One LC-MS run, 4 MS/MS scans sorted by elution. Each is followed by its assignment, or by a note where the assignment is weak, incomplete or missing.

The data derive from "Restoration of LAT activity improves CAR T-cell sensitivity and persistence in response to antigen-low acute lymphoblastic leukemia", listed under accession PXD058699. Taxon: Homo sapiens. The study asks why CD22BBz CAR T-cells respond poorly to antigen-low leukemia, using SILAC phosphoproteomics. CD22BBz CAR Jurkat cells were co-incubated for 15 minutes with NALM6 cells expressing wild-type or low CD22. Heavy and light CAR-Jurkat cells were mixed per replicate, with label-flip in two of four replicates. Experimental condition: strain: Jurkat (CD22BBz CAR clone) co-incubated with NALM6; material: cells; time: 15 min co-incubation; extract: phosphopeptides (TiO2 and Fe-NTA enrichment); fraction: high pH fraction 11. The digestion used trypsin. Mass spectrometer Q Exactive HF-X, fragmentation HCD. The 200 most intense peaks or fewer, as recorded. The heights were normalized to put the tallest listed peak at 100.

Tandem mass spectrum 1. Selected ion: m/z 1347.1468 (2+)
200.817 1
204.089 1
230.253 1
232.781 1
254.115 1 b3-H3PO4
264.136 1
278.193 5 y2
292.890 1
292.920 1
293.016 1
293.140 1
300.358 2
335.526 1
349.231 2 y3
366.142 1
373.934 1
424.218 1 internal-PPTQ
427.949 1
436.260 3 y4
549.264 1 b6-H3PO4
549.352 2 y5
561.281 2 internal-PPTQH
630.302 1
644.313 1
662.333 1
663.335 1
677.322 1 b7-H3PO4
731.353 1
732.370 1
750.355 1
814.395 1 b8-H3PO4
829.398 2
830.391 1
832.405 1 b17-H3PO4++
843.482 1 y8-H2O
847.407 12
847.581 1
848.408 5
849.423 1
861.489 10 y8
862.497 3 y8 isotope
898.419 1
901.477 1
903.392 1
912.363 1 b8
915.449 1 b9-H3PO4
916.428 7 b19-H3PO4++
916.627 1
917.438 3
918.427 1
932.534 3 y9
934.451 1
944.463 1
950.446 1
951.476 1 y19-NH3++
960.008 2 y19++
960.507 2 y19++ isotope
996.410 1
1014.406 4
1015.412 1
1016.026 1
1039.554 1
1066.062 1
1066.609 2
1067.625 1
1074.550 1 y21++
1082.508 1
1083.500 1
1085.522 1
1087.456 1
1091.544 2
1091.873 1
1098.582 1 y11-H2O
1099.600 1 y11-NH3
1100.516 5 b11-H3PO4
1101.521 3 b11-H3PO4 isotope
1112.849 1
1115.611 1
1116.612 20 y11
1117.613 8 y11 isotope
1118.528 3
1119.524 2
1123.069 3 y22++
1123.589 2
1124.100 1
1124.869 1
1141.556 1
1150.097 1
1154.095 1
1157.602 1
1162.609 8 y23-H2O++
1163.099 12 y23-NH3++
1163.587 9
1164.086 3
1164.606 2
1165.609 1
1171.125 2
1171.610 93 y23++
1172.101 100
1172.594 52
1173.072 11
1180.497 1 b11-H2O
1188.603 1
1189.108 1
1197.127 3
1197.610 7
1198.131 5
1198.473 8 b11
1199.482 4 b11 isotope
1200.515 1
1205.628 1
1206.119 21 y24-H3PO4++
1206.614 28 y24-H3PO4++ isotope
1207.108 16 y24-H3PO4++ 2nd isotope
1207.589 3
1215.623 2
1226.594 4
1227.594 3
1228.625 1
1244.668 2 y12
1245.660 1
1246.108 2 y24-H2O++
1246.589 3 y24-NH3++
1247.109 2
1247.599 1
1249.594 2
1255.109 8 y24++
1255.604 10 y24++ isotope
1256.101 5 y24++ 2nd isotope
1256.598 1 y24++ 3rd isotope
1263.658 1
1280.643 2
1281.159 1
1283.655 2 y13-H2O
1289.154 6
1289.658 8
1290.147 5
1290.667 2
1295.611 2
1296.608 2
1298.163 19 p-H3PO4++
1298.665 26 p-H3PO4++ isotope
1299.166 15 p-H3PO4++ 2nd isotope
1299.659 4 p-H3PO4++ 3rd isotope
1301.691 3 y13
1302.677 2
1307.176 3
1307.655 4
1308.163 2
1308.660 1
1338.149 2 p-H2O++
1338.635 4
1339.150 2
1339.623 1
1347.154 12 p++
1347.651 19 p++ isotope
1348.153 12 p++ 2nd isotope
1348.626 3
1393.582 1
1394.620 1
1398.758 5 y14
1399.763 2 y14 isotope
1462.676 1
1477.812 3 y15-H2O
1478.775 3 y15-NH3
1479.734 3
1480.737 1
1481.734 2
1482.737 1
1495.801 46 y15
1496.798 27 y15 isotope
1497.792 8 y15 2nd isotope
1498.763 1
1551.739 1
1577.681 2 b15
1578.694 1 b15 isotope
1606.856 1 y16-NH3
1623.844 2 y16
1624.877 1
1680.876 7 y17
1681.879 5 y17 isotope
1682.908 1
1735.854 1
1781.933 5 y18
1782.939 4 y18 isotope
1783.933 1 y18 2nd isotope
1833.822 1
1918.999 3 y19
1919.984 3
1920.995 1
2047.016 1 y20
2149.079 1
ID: SPS(+79.97)PPTQHTGQPPGQPSAPSQLSAPR(+6.02), 0.80; or S(+79.97)PSPPTQHTGQPPGQPSAPSQLSAPR(+6.02), 0.15
The fragments leave the site open.
Precursor neutral mass: 2692.279 Da

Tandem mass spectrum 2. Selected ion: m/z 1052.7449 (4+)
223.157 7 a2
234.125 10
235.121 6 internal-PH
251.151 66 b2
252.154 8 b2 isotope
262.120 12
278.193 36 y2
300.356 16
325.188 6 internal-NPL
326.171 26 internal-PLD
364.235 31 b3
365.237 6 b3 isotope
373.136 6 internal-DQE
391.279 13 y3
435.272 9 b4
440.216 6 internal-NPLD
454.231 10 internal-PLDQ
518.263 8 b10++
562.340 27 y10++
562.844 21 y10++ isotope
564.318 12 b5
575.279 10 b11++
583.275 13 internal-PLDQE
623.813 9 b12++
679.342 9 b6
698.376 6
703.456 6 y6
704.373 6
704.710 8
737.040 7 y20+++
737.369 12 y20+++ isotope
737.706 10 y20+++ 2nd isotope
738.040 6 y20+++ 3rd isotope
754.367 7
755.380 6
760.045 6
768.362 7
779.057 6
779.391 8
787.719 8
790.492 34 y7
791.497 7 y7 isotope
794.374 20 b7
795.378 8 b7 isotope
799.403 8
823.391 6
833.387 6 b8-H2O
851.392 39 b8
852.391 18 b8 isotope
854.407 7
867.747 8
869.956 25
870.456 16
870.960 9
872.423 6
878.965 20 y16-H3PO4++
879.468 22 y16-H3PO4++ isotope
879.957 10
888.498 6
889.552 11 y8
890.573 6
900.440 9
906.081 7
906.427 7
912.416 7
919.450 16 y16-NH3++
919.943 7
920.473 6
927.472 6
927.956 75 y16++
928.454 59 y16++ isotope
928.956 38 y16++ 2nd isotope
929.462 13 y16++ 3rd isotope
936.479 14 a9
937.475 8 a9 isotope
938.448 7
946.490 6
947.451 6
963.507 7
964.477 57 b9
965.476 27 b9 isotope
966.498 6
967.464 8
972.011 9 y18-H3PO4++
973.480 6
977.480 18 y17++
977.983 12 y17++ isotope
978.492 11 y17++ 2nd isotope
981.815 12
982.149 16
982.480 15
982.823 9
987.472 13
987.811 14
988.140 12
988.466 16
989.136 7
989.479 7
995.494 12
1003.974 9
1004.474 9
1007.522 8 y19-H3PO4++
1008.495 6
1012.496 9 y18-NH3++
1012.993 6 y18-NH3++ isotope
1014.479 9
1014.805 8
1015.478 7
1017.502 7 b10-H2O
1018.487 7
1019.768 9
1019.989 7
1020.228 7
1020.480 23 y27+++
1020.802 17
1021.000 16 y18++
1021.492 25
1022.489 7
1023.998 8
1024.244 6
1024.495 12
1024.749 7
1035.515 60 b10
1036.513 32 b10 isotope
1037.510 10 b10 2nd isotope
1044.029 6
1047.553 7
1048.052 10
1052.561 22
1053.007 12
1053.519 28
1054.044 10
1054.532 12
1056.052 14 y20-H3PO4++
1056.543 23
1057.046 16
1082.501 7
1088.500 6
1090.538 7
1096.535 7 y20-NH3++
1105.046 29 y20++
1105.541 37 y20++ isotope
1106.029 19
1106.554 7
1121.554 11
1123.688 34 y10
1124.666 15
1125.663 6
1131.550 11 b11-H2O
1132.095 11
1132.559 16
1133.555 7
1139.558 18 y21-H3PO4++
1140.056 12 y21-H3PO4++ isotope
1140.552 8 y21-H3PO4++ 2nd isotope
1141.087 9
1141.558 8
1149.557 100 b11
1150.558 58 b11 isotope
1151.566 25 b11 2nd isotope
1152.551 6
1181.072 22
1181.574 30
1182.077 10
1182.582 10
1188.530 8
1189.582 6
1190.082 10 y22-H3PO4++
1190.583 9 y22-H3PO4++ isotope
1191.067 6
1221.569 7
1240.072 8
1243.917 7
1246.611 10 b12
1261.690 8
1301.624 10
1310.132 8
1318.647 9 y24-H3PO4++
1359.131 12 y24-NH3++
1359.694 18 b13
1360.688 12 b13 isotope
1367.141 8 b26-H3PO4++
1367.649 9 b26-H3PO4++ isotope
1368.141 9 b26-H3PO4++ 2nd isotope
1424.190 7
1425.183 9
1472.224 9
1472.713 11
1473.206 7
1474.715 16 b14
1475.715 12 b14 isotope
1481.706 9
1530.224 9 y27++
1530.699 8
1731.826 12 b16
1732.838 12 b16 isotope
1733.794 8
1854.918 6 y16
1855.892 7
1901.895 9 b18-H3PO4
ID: LHIAEDDGIANPLDQETS(+79.97)PASVPNHESS(+79.97)PHVSQALLPR(+6.02), 0.75; or LHIAEDDGIANPLDQETS(+79.97)PASVPNHES(+79.97)SPHVSQALLPR(+6.02), 0.20
The fragments leave the site open.
Precursor neutral mass: 4206.950 Da

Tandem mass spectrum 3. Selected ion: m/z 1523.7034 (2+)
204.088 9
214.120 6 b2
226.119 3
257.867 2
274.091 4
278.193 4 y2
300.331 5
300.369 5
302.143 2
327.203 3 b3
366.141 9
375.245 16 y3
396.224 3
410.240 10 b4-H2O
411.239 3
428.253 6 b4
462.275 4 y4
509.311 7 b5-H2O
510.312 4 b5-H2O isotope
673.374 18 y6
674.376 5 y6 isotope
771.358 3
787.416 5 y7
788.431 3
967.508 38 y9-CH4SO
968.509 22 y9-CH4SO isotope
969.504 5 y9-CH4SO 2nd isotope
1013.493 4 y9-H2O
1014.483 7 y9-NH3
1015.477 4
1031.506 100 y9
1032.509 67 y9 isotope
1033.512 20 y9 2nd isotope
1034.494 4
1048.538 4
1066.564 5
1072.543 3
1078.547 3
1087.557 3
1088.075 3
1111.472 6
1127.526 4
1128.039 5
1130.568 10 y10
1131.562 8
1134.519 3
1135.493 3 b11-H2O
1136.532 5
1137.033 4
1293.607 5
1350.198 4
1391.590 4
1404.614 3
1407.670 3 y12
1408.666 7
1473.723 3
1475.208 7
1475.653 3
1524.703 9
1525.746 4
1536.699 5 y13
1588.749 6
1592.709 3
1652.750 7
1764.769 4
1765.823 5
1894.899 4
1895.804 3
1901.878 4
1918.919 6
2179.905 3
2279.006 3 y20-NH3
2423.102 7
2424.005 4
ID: NVLTVGS(+79.97)VSSEELDENYVPM(+15.99)NPNSPPR(+6.02), 0.45; or NVLTVGSVS(+79.97)SEELDENYVPM(+15.99)NPNSPPR(+6.02), 0.25; or NVLTVGSVSS(+79.97)EELDENYVPM(+15.99)NPNSPPR(+6.02), 0.15
The fragments leave the site open.
Precursor neutral mass: 3045.392 Da

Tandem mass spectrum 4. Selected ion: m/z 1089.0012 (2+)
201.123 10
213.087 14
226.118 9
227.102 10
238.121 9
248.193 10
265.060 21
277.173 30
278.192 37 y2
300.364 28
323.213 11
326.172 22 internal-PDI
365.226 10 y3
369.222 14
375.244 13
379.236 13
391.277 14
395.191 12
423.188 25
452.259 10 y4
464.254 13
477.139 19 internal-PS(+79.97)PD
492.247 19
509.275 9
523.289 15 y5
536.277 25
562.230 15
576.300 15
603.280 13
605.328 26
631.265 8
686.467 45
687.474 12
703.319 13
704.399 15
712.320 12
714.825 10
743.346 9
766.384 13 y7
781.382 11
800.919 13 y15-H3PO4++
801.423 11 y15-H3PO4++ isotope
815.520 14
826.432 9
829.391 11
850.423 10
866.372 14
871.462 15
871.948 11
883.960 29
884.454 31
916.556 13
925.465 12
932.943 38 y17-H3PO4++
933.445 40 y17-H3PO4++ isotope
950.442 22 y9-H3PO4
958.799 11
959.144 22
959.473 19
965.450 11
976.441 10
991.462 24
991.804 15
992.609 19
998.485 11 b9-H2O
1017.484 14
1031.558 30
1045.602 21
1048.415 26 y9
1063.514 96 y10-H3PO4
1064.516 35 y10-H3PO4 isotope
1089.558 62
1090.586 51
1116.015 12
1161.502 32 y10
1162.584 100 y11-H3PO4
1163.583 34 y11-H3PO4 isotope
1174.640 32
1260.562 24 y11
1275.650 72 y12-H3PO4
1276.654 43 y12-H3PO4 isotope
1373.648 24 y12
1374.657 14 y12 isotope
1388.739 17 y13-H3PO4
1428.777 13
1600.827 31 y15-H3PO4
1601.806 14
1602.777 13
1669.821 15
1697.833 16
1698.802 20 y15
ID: LTPS(+79.97)PDIIVLS(+79.97)DNEASSPR(+6.02), 0.90; or LT(+79.97)PSPDIIVLS(+79.97)DNEASSPR(+6.02), 0.10
The fragments leave the site open.
Mass error: +3.7 ppm | Cleavages seen: 10 of 18 | Precursor neutral mass: 2175.988 Da